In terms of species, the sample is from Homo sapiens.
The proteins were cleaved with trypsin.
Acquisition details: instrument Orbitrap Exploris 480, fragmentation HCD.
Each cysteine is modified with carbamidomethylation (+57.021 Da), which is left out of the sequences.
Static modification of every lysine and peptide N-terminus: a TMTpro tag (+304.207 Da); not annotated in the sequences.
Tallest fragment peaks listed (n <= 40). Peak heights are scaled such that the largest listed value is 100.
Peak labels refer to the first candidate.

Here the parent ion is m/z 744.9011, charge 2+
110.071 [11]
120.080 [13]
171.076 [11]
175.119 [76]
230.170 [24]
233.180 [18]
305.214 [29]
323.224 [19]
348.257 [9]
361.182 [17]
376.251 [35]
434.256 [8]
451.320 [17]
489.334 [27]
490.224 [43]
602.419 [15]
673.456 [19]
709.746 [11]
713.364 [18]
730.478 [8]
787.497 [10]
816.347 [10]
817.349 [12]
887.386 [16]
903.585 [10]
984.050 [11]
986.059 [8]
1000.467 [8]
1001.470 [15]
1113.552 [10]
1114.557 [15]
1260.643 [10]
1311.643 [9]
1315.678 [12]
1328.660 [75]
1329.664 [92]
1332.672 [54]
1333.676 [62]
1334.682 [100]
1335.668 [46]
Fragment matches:
175.119: y1
361.182: y3
490.224: y4
816.347: y8
887.386: y9
1000.467: y10
1113.552: y11
376.251: b1
489.334: b2
602.419: b3
673.456: b4
730.478: b5
787.497: b6
348.257: a1
305.214: cleaved tag
Proposed peptide: ALLAGGPDEADR
Reliability: 99%
Not ruled out: none found
Chemical formula: C57[13C]7H106N16[15N]2O22; Mass error: -1.9 ppm; Backbone bonds with an ion: 9 of 11; Stretches of unproven order: P7-D8, A10-D11